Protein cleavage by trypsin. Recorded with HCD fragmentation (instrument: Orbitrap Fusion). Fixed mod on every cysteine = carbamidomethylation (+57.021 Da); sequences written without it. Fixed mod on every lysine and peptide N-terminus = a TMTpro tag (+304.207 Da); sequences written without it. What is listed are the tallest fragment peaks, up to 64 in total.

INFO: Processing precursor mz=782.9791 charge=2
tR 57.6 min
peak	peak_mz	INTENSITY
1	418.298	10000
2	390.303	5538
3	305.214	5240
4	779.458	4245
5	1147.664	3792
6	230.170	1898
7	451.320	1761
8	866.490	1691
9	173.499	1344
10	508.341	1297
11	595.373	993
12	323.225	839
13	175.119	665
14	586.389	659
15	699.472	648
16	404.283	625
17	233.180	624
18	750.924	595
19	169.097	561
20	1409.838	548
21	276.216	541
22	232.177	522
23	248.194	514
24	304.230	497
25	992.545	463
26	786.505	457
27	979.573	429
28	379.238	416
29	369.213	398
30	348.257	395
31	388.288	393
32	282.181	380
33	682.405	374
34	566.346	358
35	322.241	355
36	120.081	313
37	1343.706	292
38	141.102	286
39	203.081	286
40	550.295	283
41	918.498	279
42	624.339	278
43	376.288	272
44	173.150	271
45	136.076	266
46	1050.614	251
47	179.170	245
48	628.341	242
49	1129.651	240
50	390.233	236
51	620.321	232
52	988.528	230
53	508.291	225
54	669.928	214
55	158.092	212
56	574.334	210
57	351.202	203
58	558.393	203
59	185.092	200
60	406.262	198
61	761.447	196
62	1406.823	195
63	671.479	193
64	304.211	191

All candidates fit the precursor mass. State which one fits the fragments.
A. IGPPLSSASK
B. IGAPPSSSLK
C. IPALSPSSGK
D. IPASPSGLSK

C: IPALSPSSGK.

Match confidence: 99%
Fragment matches:
m/z 418.298: b(1)
m/z 390.303: a(1)
m/z 305.214: cleaved tag
m/z 779.458: y(5)
m/z 1147.664: y(9)
m/z 451.320: y(1)
m/z 866.490: y(6)
m/z 508.341: y(2)
m/z 595.373: y(3)
m/z 586.389: b(3)
m/z 699.472: b(4)
m/z 169.097: internal PA
m/z 786.505: b(5)
m/z 979.573: y(7)
m/z 369.213: internal PALS
m/z 282.181: internal PAL
m/z 682.405: y(4)
m/z 141.102: internal PA-CO
m/z 1050.614: y(8)
m/z 1129.651: y(9)-H2O
m/z 390.233: y(5)++
m/z 574.334: y(9)++
m/z 558.393: a(3)
m/z 185.092: internal SP
m/z 761.447: y(5)-H2O
m/z 671.479: a(4)